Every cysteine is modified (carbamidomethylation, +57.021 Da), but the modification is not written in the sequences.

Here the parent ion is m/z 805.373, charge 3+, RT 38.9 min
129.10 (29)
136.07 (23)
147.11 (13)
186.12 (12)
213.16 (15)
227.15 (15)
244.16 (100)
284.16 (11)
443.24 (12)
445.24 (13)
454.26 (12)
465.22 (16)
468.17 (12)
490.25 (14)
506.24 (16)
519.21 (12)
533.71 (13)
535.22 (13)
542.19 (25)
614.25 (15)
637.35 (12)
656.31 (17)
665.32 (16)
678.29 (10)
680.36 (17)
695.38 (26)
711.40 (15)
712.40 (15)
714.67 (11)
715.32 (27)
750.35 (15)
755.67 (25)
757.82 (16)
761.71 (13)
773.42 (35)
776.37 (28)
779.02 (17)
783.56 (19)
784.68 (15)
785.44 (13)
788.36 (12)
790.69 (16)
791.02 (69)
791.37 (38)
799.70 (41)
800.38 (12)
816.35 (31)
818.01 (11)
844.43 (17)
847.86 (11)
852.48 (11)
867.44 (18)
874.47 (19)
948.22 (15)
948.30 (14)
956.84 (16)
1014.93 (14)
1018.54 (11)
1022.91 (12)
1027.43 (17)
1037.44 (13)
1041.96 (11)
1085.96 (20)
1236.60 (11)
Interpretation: no confident match

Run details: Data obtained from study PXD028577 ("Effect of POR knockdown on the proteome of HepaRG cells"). Sample organism: Homo sapiens. Recorded for this sample: strain: HepaRG; material: differentiated HepaRG cells. Digestion: trypsin. Acquisition was done on 6550 iFunnel Q-TOF LC/MS.